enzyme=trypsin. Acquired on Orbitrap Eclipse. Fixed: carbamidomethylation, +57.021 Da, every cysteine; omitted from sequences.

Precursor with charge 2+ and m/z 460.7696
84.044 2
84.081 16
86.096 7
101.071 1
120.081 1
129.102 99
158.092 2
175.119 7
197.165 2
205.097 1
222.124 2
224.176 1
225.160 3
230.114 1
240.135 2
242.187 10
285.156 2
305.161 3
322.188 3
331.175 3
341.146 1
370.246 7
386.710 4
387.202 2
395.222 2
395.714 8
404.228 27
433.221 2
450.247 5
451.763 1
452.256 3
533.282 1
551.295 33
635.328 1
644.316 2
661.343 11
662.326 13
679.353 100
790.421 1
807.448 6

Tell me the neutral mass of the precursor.
Take the m/z, subtract 1.00728, multiply what remains by 2, and you get 919.525 Da.

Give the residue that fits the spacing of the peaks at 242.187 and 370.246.
Observed 128.059, residue mass 128.059, matched to glutamine (Q).

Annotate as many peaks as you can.
175.119 y1+, 322.188 y2+, 450.247 y3+, 551.295 y4+, 679.353 y5+, 807.448 y6+, 404.228 y6++, 242.187 b2+, 370.246 b3+, 158.092 y1-NH3+, 305.161 y2-NH3+, 433.221 y3-NH3+, 533.282 y4-H2O+, 661.343 y5-H2O+, 662.326 y5-NH3+, 331.175 y5-H2O++, 790.421 y6-NH3+, 395.222 y6-H2O++, 395.714 y6-NH3++, 224.176 b2-H2O+, 225.160 b2-NH3+, 451.763 p-H2O++, 452.256 p-NH3++, 230.114 internal-QT, 84.044 immonium Q-NH3, 84.081 immonium K-NH3, 86.096 immonium L/I, 101.071 immonium Q, 120.081 immonium F

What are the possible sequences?
LKQTQFR
Estimated probability: 0.99

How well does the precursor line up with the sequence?
Using the theoretical m/z of 460.7693, one obtains an error of +0.8 ppm.

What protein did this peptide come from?
Transmembrane protein (KIW84_056748, A0A9D4WZ66, Pisum sativum), residues 124 to 130.